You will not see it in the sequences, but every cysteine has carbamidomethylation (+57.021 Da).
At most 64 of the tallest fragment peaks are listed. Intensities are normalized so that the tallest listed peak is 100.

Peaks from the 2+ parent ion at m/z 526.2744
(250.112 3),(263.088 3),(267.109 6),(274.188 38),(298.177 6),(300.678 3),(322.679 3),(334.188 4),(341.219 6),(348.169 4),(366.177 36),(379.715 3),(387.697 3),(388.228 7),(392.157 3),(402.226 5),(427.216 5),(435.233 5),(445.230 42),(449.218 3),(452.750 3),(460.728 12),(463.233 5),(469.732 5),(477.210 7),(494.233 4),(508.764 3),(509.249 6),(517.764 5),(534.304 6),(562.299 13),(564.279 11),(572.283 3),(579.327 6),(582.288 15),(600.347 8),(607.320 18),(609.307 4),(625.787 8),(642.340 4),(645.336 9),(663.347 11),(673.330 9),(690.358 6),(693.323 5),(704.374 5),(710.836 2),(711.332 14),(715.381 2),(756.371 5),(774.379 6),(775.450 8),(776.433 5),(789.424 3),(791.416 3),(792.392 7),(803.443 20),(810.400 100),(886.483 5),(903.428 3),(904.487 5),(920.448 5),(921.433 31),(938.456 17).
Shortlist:
1) LQVEHPVTE [0.80]
2) IQVEHPVTE [0.20]
Neutral mass: 1050.534 Da
Peak assignments, assuming the first: y7 = 810.400 | y4 = 445.230 | internal VEH = 366.177 | y8-NH3 = 921.433 | b7 = 803.443 | b5 = 607.320 | y8 = 938.456 | y5 = 582.288 | y6 = 711.332 | y8-H2O++ = 460.728 | y5-H2O = 564.279 | a7 = 775.450 | y7-H2O = 792.392 | b3 = 341.219 | a5 = 579.327 | internal PVT = 298.177 | internal EH = 267.109 | y6-H2O = 693.323 | b8 = 904.487 | y8-H2O = 920.448 | prec-NH3++ = 517.764 | b7++ = 402.226 | b8-H2O = 886.483 | y4-H2O = 427.216 | internal VEHP = 463.233 | b6 = 704.374 | internal HPVT = 435.233 | y8++ = 469.732 | internal QVEH = 494.233 | internal VEH-H2O = 348.169 | internal HPV = 334.188 | b8++ = 452.750

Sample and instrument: Protein digestion was performed with trypsin. How were the spectra acquired? On Orbitrap Exploris 480, using HCD.